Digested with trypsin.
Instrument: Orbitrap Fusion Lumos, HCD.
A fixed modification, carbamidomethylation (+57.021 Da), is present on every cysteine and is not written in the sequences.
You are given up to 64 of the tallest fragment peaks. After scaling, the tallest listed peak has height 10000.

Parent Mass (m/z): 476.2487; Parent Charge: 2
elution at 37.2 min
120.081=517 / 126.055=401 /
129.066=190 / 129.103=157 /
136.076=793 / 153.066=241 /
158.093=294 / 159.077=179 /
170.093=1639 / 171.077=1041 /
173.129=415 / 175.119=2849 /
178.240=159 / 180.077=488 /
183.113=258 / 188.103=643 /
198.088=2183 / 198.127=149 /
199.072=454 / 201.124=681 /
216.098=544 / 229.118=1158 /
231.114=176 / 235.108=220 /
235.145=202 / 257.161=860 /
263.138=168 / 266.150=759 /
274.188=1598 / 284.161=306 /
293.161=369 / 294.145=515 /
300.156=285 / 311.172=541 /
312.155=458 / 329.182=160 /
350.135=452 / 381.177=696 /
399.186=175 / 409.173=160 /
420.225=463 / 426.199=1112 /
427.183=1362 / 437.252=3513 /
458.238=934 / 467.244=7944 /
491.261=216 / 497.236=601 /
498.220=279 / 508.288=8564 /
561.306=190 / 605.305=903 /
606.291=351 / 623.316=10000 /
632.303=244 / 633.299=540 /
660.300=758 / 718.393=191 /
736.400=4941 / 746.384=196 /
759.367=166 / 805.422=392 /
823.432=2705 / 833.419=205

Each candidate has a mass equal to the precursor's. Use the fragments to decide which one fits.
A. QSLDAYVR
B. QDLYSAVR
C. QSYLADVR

Choose A, QSLDAYVR.

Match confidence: near certain, 99%
Ion assignments:
m/z 623.32: y5
m/z 508.29: y4
m/z 467.24: p-H2O++
m/z 736.40: y6
m/z 437.25: y3
m/z 175.12: y1
m/z 823.43: y7
m/z 198.09: b2-H2O
m/z 274.19: y2
m/z 427.18: b4-NH3
m/z 229.12: internal LD
m/z 426.20: b4-H2O
m/z 605.31: y5-H2O
m/z 257.16: y2-NH3
m/z 136.08: immonium Y
m/z 660.30: b6-H2O
m/z 201.12: internal SL
m/z 188.10: a2
m/z 497.24: b5-H2O
m/z 216.10: b2
m/z 311.17: b3-H2O
m/z 420.23: y3-NH3
m/z 312.16: b3-NH3
m/z 199.07: b2-NH3
m/z 350.14: internal DAY
m/z 173.13: internal SL-CO
m/z 805.42: y7-H2O
m/z 606.29: y5-NH3
m/z 158.09: y1-NH3
m/z 300.16: internal LDA
m/z 498.22: b5-NH3
m/z 183.11: internal SL-H2O
m/z 235.11: internal AY
m/z 491.26: y4-NH3
m/z 235.15: internal YV-CO
m/z 718.39: y6-H2O
m/z 263.14: internal YV
m/z 759.37: b7-H2O
m/z 329.18: b3